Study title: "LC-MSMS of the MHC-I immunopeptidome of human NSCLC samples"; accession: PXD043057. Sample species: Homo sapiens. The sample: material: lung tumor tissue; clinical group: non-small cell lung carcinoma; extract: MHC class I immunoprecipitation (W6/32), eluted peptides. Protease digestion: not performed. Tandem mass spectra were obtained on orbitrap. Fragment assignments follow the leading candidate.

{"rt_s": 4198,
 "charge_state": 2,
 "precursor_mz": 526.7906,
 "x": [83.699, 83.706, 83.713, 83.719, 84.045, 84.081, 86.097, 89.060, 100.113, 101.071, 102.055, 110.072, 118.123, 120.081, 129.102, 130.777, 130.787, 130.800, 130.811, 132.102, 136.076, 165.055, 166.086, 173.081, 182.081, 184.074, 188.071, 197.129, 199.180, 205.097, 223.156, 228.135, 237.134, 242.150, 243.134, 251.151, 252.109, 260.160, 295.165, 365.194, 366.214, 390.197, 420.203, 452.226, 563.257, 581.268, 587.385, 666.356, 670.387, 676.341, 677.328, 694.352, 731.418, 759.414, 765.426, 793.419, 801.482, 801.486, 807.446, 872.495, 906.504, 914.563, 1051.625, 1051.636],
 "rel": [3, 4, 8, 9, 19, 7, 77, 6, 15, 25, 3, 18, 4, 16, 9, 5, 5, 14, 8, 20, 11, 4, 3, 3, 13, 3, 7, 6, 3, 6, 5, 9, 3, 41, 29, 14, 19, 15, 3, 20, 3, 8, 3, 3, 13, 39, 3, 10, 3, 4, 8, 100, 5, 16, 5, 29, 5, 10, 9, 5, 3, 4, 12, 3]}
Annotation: Imm-E-H2O (84.045); Imm-L/I (86.097); Imm-Q (101.071); Imm-E (102.055); Imm-H (110.072); y1 (132.102); int(HI-CO) (223.156); int(VQ) (228.135); y2-H2O (242.150); y2-NH3 (243.134); int(HI) (251.151); b2 (252.109); y2 (260.160); b3 (365.194); b4 (452.226); b5-H2O (563.257); b5 (581.268); a6 (666.356); b6-H2O (676.341); b6-NH3 (677.328); b6 (694.352); a7 (765.426); b7 (793.419)
Assignment: NHISELVQL, confident
Mods: none
Matched intensity: 66%
Cleavages seen: 7 of 8
From protein: RAS guanyl-releasing protein 1 (RASGRP1, O95267)
Residues: 388-396
Species: Homo sapiens
Residues the ladder does not order: N1-H2